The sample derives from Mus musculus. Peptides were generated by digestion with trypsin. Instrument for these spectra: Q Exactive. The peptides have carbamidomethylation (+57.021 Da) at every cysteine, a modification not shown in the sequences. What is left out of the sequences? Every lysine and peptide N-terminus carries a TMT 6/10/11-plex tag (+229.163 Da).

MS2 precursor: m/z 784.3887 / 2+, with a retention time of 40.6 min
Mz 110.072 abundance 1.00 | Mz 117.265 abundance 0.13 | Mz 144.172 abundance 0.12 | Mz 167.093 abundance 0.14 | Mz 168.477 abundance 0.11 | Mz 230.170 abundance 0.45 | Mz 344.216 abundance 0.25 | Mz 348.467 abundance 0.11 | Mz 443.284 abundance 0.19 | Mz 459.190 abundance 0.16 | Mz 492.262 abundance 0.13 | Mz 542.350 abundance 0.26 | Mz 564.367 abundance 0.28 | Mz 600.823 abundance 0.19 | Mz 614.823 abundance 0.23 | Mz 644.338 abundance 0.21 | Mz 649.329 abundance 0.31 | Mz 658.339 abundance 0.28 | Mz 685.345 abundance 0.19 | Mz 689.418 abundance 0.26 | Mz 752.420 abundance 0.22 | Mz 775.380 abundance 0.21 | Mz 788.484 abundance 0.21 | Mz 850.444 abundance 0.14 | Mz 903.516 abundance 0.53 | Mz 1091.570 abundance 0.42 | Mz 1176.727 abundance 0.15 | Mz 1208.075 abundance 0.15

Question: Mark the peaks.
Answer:
344.22  b1 +N
443.28  b2 +V
542.35  b3 +V
689.42  b4 +F
788.48  b5 +V
903.52  b6 +D
1091.57  b8 +MG
614.82  b9++ +H
658.34  b10++ +S
459.19  y4-H2O
649.33  b10-H2O++
685.35  b11-NH3++
775.38  precursor-H2O++
110.07  imm(H)
230.17  tag ion

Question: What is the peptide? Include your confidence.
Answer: {"NVVFVDMGHSAY": "99%"}

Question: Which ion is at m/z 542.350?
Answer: Peak at m/z 542.350, assigned b3: the first 3 residues (NVV), charge 1+.